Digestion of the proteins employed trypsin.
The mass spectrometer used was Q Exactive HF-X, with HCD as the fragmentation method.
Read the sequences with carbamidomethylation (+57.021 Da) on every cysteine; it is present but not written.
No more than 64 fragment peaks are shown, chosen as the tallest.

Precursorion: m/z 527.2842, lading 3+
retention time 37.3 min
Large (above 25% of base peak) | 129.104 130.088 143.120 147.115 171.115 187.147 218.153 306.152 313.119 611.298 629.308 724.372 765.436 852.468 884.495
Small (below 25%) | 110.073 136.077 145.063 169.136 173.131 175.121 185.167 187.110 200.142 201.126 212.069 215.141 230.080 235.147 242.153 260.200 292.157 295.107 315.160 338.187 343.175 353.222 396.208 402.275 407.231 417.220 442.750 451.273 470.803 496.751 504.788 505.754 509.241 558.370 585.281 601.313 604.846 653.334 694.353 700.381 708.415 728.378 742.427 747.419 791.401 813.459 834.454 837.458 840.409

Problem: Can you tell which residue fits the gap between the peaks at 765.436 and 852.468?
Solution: Gap of 87.032 observed, consistent with residue mass 87.032 for serine (S).

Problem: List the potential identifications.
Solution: RADGQTVSGGSILYR
P(correct): 99%

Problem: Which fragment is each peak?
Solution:
175.121  y1
338.187  y2
451.273  y3
708.415  y6
765.436  y7
852.468  y8
343.175  b3
629.308  b6
315.160  b6²⁺
728.378  b7
747.419  y7-H2O
834.454  y8-H2O
611.298  b6-H2O
306.152  b6-H2O²⁺
601.313  a6
700.381  a7
136.077  imm. Y

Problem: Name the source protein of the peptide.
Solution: Large ribosomal subunit protein bL27 (rpmA, A0A2R8A123, Carnobacterium divergens), residues 33 to 47.

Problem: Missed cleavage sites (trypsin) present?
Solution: Cleavage was missed after R1, for a total of 1.

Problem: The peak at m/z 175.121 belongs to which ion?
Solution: At m/z 175.121 the ion is y1, which denotes the last residue (R), charge 1+.